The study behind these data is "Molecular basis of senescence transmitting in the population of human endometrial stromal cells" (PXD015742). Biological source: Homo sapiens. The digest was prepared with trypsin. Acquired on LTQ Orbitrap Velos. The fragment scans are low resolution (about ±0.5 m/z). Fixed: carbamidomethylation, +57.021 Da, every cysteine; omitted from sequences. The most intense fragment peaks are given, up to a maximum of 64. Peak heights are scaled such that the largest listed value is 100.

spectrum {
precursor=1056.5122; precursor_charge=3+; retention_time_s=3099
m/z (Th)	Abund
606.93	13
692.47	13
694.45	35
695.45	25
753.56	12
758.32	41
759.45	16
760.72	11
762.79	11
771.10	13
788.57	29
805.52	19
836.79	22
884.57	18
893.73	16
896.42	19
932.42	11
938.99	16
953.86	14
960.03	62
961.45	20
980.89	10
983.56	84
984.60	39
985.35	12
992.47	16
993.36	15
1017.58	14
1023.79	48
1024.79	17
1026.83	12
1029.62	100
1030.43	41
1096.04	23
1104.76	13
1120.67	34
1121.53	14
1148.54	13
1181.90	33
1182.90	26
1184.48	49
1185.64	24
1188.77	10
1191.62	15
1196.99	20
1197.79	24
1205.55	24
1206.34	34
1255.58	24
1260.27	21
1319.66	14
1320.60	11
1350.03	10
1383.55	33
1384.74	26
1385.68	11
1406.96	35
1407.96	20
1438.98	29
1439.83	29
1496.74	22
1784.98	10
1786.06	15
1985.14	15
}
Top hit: QYPLFRPPAQWSSLLGAAHSSDYSM(ox)WR
Assignment confidence: high
Modified residues: oxidation on M25; Molecular formula: C145H207N39O40S; Matched intensity: 36%
Ions assigned: 692.47 -> y(12)²⁺; 758.32 -> y(5); 759.45 -> y(5) M+1; 771.10 -> b(13)-H2O²⁺; 805.52 -> y(14)²⁺ or b(6); 836.79 -> b(14)²⁺; 983.56 -> b(18)-H2O²⁺; 985.35 -> y(17)²⁺; 992.47 -> b(18)²⁺; 1096.04 -> b(20)-NH3²⁺ or b(20)-H2O²⁺; 1104.76 -> b(20)²⁺; 1148.54 -> b(21)²⁺; 1181.90 -> y(21)²⁺; 1184.48 -> y(9); 1185.64 -> y(9) M+1; 1205.55 -> b(22)²⁺; 1255.58 -> y(10); 1260.27 -> y(22)²⁺; 1383.55 -> y(12); 1438.98 -> y(25)²⁺; 1496.74 -> y(13); 1784.98 -> b(15)